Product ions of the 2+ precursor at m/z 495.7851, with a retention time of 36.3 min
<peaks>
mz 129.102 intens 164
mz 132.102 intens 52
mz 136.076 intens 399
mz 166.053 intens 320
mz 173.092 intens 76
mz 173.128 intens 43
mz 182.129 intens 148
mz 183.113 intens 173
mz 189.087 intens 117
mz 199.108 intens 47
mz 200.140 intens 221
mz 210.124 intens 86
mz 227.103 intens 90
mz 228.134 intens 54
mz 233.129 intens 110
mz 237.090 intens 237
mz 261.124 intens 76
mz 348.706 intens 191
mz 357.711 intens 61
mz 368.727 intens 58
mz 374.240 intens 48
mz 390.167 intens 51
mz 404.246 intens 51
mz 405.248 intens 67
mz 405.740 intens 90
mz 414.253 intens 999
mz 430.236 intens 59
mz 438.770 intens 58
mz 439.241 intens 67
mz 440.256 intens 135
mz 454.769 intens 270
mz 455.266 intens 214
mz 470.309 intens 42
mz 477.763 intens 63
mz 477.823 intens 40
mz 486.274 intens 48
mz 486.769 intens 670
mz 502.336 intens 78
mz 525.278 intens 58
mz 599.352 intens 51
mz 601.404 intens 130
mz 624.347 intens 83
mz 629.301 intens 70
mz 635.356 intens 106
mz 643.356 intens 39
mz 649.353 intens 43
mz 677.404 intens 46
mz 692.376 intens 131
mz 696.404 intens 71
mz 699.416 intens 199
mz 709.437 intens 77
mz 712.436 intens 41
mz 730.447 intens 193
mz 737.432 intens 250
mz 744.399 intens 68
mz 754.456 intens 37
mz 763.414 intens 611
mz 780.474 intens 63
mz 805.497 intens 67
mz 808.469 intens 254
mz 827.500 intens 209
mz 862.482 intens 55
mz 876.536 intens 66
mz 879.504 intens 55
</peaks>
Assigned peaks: [(132.102, "y1 +L"), (374.240, "y3 +NK"), (502.336, "y4 +K"), (601.404, "y5 +V"), (730.447, "y6 +E"), (827.500, "y7 +P"), (414.253, "y7++"), (261.124, "b2 +YP"), (390.167, "b3 +E"), (430.236, "b7++"), (712.436, "y6-H2O"), (405.248, "y7-H2O++"), (405.740, "y7-NH3++"), (233.129, "a2"), (470.309, "internal VKNK"), (696.404, "internal PEVKNK"), (136.076, "imm. Y")]
Peptide candidates:
#1 YPEVKNKL - 99%
Mods: none
Calculated monoisotopic mass: 989.5546 Da
Precursor error: +1.1 ppm
Intensity explained: 31%
Backbone bonds with an ion: 6 of 7
Species: Homo sapiens
Measured neutral mass: 989.556 Da
Probably mixed in: QVASRVLAM(ox) [z=2] - y1 166.053, b2 228.134, y2 237.090, y6 692.376, b7 754.456, y7 763.414, y8 862.482

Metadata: The sample under study is from Homo sapiens. Recorded for this sample: extract: HLA-I bound peptides (immunoprecipitation). Which protease was used? None; the peptides were measured undigested. Data were collected with HCD fragmentation on Orbitrap Fusion Lumos.